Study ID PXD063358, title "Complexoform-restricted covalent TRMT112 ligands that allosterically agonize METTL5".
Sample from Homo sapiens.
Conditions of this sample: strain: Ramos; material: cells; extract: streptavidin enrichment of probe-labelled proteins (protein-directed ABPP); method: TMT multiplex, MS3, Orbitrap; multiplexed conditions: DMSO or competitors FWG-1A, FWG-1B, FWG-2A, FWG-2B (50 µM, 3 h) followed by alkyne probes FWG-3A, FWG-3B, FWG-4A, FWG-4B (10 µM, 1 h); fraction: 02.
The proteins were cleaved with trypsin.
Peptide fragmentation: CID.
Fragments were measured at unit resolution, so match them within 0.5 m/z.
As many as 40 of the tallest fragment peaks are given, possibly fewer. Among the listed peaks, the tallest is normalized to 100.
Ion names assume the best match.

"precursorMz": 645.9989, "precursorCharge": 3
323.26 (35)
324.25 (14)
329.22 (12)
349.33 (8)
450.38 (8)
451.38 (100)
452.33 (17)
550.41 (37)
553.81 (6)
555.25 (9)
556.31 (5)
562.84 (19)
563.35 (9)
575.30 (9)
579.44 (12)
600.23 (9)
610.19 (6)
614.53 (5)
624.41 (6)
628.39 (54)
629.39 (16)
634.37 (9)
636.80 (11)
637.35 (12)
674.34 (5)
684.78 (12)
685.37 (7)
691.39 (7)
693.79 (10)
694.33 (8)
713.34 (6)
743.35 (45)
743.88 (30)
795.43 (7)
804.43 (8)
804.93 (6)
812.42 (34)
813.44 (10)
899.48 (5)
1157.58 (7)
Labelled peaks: b3 329.22; b9^2 450.38; y1 451.38; y1 isotope 452.33; y2 550.41; y7-H2O^2 553.81; b5 555.25; y7^2 562.84; b11^2 579.44; b6-H2O 624.41; b13-H2O^2 684.78; y10^2 691.39; b13^2 693.79; b14^2 743.35; y12^2 804.43; b8 812.42; b8 isotope 813.44; b9 899.48; b11 1157.58
Proposed peptide: AQEPESGLSEETQVK(+304.21) - firm, 99%
Modified residues: a TMTpro tag on K15 | Chemical formula: C75[13C]7H135N19[15N]2O32 | Calculated mass: 1934.9758 Da | Mass error: -0.5 ppm | Share of listed intensity explained: 57% | Backbone bonds with an ion: 7 of 14 | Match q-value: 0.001 | Protein: DNA-dependent protein kinase catalytic subunit (PRKDC, P78527) | Residues: 4091-4105 | Organism: Homo sapiens | Neutral mass: 1934.975 Da